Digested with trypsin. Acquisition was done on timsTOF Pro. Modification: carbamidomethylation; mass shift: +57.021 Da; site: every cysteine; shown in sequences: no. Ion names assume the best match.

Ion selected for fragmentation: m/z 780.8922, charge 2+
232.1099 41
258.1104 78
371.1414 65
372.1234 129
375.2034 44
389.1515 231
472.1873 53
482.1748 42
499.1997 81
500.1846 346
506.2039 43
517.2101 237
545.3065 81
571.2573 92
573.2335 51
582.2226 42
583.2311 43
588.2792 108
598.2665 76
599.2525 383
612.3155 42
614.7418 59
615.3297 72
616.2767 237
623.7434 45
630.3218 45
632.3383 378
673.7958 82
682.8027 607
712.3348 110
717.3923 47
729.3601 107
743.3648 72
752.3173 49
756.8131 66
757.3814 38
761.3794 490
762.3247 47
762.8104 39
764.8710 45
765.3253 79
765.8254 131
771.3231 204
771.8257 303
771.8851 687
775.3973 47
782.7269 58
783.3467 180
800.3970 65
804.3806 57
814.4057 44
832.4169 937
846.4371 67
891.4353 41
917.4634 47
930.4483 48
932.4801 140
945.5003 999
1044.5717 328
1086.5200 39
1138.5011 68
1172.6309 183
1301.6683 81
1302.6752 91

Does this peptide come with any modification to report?
No, nothing to report.

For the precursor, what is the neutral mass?
1559.770 Da; that is (m/z − 1.00728) times 2.

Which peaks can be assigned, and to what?
232.11 = a2 | 258.11 = int EQ | 371.14 = b3-H2O | 372.12 = b3-NH3 | 389.15 = b3 | 499.20 = b4-H2O | 500.18 = b4-NH3 | 517.21 = b4 | 545.31 = y4 | 588.28 = a5 | 598.27 = b5-H2O | 599.25 = b5-NH3 | 616.28 = b5 | 632.34 = y5 | 712.33 = b6-NH3 | 729.36 = b6 | 743.36 = y6-H2O | 761.38 = y6 | 771.89 = parent-H2O++ | 800.40 = b7 | 814.41 = y7-H2O | 832.42 = y7 | 945.50 = y8 | 1044.57 = y9 | 1172.63 = y10 | 1301.67 = y11 | 1302.68 = y11 13C

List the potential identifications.
QMEQVLAESEQIR, almost certain